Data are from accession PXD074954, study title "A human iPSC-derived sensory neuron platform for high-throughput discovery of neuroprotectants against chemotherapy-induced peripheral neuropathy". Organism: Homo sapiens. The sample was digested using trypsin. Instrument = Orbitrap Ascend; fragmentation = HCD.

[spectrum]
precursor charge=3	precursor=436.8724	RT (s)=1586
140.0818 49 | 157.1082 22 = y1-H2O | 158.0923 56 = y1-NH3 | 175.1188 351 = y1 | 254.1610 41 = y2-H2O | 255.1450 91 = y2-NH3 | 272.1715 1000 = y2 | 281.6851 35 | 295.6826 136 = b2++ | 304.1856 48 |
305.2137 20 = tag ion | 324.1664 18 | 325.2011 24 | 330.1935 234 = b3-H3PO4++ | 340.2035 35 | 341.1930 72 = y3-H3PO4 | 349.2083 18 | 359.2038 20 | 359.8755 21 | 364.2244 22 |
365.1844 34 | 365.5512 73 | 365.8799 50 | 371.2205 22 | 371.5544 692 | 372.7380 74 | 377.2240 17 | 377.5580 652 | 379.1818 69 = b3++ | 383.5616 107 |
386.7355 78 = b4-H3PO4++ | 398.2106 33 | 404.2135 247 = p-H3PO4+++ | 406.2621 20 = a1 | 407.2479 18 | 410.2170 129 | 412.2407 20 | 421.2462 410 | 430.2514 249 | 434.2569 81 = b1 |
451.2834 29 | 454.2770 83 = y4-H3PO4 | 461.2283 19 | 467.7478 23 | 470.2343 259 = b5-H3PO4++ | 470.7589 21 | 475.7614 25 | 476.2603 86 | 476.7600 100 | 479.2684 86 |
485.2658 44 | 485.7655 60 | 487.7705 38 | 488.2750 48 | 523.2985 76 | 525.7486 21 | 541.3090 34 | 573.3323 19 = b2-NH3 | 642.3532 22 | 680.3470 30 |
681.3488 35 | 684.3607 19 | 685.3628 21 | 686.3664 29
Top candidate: [TMTpro]-ERS[Phospho]LS[Phospho]PR, probability 0.99
Modifications: a TMTpro tag on the N-terminus, phosphorylation on S3 and phosphorylation on S5
Molecular formula: C42[13C]7H88N14[15N]2O21P2
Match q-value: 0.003
Observed mass: 1307.595 Da